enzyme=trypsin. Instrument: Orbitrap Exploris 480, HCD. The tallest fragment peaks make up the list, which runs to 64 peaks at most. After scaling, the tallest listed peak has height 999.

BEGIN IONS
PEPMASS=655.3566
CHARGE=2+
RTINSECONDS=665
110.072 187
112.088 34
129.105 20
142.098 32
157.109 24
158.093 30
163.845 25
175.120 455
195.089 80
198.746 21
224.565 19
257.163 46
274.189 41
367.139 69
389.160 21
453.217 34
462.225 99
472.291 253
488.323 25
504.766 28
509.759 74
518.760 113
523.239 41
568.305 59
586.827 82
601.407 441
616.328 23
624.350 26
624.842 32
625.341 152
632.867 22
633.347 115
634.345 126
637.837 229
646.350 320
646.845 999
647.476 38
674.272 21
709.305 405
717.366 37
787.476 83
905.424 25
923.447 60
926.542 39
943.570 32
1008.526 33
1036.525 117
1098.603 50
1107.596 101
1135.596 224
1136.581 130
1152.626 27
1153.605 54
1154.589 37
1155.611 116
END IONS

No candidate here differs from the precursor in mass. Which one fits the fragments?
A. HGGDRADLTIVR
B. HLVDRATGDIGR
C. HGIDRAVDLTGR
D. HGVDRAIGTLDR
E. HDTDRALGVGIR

A fits best. b and y ions matched: 18 for A, 4 for B, 5 for C, 5 for D and 4 for E.

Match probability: 99%
Peaks accounted for: 110.072 is imm H, 112.088 is imm R-17, 157.109 is y1-18, 158.093 is y1-17, 175.120 is y1, 195.089 is b2, 257.163 is y2-17, 274.189 is y2, 367.139 is b4, 453.217 is b9-18^2, 462.225 is b9^2, 472.291 is y8^2, 488.323 is y4, 509.759 is b10-18^2, 518.760 is b10^2, 523.239 is b5, 568.305 is b11^2, 586.827 is y11^2, 601.407 is y5, 646.350 is precursor-18^2, 646.845 is precursor-17^2, 709.305 is b7, 787.476 is y7, 905.424 is b9-18, 923.447 is b9, 926.542 is y8-17, 943.570 is y8, 1008.526 is a10, 1036.525 is b10, 1098.603 is y10-17, 1107.596 is a11, 1135.596 is b11, 1155.611 is y11-17